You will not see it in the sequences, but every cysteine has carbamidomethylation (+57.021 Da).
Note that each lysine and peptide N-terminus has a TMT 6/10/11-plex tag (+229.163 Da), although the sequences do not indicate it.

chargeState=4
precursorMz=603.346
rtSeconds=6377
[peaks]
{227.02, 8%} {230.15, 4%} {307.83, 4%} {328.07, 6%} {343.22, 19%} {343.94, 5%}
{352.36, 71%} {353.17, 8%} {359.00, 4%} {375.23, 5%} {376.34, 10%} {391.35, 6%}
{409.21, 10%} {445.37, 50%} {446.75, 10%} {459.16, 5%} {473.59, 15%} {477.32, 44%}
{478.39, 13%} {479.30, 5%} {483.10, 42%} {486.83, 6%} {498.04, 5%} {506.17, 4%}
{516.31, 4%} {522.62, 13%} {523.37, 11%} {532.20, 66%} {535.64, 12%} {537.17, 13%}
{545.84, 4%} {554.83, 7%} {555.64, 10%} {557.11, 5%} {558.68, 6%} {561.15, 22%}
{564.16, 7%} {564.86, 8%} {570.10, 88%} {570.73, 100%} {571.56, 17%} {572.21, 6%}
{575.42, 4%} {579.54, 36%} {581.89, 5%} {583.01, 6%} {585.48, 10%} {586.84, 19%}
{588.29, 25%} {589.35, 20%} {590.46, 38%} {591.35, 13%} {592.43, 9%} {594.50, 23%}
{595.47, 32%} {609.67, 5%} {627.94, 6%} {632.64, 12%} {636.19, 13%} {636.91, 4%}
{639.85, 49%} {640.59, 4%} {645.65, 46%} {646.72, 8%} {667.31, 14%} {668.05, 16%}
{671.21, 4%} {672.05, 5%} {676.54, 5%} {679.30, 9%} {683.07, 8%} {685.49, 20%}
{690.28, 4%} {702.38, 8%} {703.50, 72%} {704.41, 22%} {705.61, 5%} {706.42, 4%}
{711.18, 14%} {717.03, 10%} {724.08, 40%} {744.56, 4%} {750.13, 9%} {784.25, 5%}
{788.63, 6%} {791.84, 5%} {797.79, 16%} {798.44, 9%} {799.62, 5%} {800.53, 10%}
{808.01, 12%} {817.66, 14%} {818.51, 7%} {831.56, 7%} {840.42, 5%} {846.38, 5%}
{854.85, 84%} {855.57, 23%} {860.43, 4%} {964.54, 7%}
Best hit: RVENLNIHQIFNPETK, very strong, 98%
Modified residues: only the fixed ones; Molecular formula: C102[13C]8H178N28[15N]2O30; Calculated mass: 2409.3534 Da; Explained intensity: 48%; Backbone bonds with an ion: 7 of 15; Taxon: Homo sapiens
Assignments: 376.34 is y1+; 477.32 is y2+; 703.50 is y4+; 352.36 is y4++; 817.66 is y5+; 409.21 is y5++; 964.54 is y6+; 672.05 is y9++; 667.31 is b9++; 445.37 is b9+++; 724.08 is b10++; 797.79 is b11++; 532.20 is b11+++; 854.85 is b12++; 570.10 is b12+++; 645.65 is b14+++; 679.30 is b15+++; 588.29 is y3-H2O+; 685.49 is y4-H2O+; 800.53 is y5-NH3+; 483.10 is b10+++ or y6++; 594.50 is b8-H2O++ or y8-H2O++; 704.41 is y4+ 13C; 818.51 is y5+ 13C

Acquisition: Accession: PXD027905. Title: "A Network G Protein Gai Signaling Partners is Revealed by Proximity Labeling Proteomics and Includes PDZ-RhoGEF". Sample organism: Homo sapiens. The enzyme used for digestion was trypsin. Instrument used: Orbitrap Fusion. Fragmentation used: CID. Fragment tolerance: 0.5 m/z.